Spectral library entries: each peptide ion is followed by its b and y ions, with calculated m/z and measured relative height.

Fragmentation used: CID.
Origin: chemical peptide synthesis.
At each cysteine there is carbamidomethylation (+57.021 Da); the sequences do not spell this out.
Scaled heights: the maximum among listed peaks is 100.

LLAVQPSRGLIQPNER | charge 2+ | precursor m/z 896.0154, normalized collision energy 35
- peak 865.525 100 = b8
- peak 1276.774 78 = b12
- peak 515.257 60 = y4
- peak 926.505 54 = y8
- peak 1616.912 51 = b15
- peak 1148.715 42 = b11
- peak 869.484 39 = y7
- peak 747.413 35 = y13++
- peak 782.931 31 = y14++
- peak 643.316 29 = y5
- peak 756.400 26 = y6
- peak 633.849 22 = y11++
- peak 922.547 21 = b9
- peak 839.473 19 = y15++
- peak 397.281 16 = b4
- peak 298.213 16 = b3
- peak 1035.631 14 = b10
- peak 525.340 11 = b5
- peak 687.417 11 = b13++
- peak 585.323 10 = y10++
- peak 1266.691 9 = y11
- peak 1487.869 9 = b14
- peak 518.319 8 = b10++
- peak 1373.826 7 = b13
- peak 304.162 7 = y2
- peak 433.266 7 = b8++
- peak 1082.607 4 = y9
- peak 1169.639 4 = y10
- peak 709.424 4 = b7
- peak 744.438 3 = b14++
- peak 418.204 3 = y3
- peak 574.861 2 = b11++
- peak 1564.855 2 = y14

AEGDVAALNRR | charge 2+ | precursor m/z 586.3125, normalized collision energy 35
- peak 400.248 100 = y7++
- peak 486.273 60 = y9++
- peak 373.135 4 = b4
- peak 997.506 4 = b10
- peak 350.714 4 = y6++
- peak 445.263 3 = y3
- peak 550.794 3 = y10++
- peak 700.421 2 = y6
- peak 543.241 2 = b6
- peak 457.762 2 = y8++
- peak 629.384 2 = y5
- peak 175.119 2 = y1
- peak 315.196 2 = y5++
- peak 201.087 2 = b2
- peak 558.347 2 = y4
- peak 472.204 2 = b5
- peak 614.278 1 = b7
- peak 331.220 1 = y2
- peak 499.257 1 = b10++
- peak 727.362 1 = b8
- peak 971.538 1 = y9
- peak 258.108 1 = b3
- peak 799.490 1 = y7
- peak 841.405 1 = b9

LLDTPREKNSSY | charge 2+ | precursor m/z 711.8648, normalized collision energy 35
- peak 541.267 100 = y9++
- peak 980.480 48 = y8
- peak 598.781 47 = y10++
- peak 1196.554 33 = y10
- peak 621.328 32 = b11++
- peak 953.541 26 = b8
- peak 655.323 21 = y11++
- peak 534.296 14 = b9++
- peak 577.812 13 = b10++
- peak 1081.527 12 = y9
- peak 342.202 12 = b3
- peak 443.250 11 = b4
- peak 227.175 9 = b2
- peak 1067.584 7 = b9
- peak 696.404 7 = b6
- peak 490.743 6 = y8++
- peak 825.446 6 = b7
- peak 727.326 5 = y6
- peak 883.427 5 = y7
- peak 477.274 4 = b8++
- peak 269.113 4 = y2
- peak 442.217 3 = y7++
- peak 356.145 2 = y3
- peak 540.303 2 = b5
- peak 470.188 2 = y4
- peak 1154.616 1 = b10
- peak 1309.638 1 = y11
- peak 1241.648 1 = b11
- peak 413.227 1 = b7++

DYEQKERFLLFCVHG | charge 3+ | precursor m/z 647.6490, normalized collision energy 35
- peak 619.266 100 = y5
- peak 767.403 80 = y12++
- peak 831.925 75 = y13++
- peak 548.757 62 = b8++
- peak 864.924 61 = b13++
- peak 732.350 59 = y6
- peak 639.327 51 = y10++
- peak 703.374 49 = y11++
- peak 574.805 47 = y9++
- peak 605.299 31 = b9++
- peak 815.390 23 = b12++
- peak 279.098 21 = b2
- peak 213.098 18 = y2
- peak 475.222 17 = b7++
- peak 661.841 17 = b10++
- peak 472.197 16 = y4
- peak 735.375 14 = b11++
- peak 793.336 13 = b6
- peak 408.140 12 = b3
- peak 845.434 11 = y7
- peak 536.199 10 = b4
- peak 992.502 7 = y8
- peak 312.167 6 = y3
- peak 664.294 4 = b5
- peak 949.437 4 = b7
- peak 1322.674 4 = b10
- peak 397.172 3 = b6++
- peak 310.136 3 = y5++
- peak 1096.506 2 = b8
- peak 1209.590 2 = b9
- peak 913.456 2 = y14++
- peak 933.454 2 = b14++
- peak 366.679 1 = y6++
- peak 1148.603 1 = y9
- peak 423.221 1 = y7++
- peak 1469.742 1 = b11
- peak 1277.646 1 = y10
- peak 1405.741 1 = y11

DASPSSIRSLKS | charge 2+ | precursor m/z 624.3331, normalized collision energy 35
- peak 487.785 100 = y9++
- peak 566.820 81 = y11++
- peak 531.301 55 = y10++
- peak 1014.521 39 = b10
- peak 974.563 30 = y9
- peak 571.812 16 = b11++
- peak 590.362 9 = y5
- peak 877.510 8 = y8
- peak 790.478 8 = y7
- peak 703.446 5 = y6
- peak 234.145 5 = y2
- peak 274.103 5 = b3
- peak 814.405 4 = b8
- peak 901.437 3 = b9
- peak 1061.595 3 = y10
- peak 434.261 3 = y4
- peak 545.220 2 = b6
- peak 439.259 2 = y8++
- peak 507.764 2 = b10++
- peak 187.071 2 = b2
- peak 395.743 1 = y7++
- peak 458.188 1 = b5
- peak 371.156 1 = b4
- peak 347.229 1 = y3
- peak 1142.616 1 = b11
- peak 451.222 1 = b9++
- peak 658.304 1 = b7
- peak 352.227 1 = y6++
- peak 1132.632 1 = y11

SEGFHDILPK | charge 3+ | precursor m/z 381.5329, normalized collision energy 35
- peak 463.758 100 = y8++
- peak 217.082 12 = b2
- peak 528.280 5 = y9++
- peak 361.713 5 = y6++
- peak 435.248 2 = y7++
- peak 244.166 2 = y2
- peak 585.361 2 = y5
- peak 357.250 1 = y3
- peak 470.334 1 = y4
- peak 279.619 1 = b5++
- peak 337.132 1 = b6++
- peak 498.743 1 = b9++
- peak 147.113 1 = y1
- peak 274.103 1 = b3
- peak 722.420 1 = y6
- peak 899.426 1 = b8
- peak 421.172 1 = b4
- peak 393.674 1 = b7++
- peak 450.217 1 = b8++
- peak 293.184 1 = y5++
- peak 786.342 1 = b7
- peak 673.258 1 = b6
- peak 558.231 1 = b5
- peak 179.128 1 = y3++
- peak 926.509 1 = y8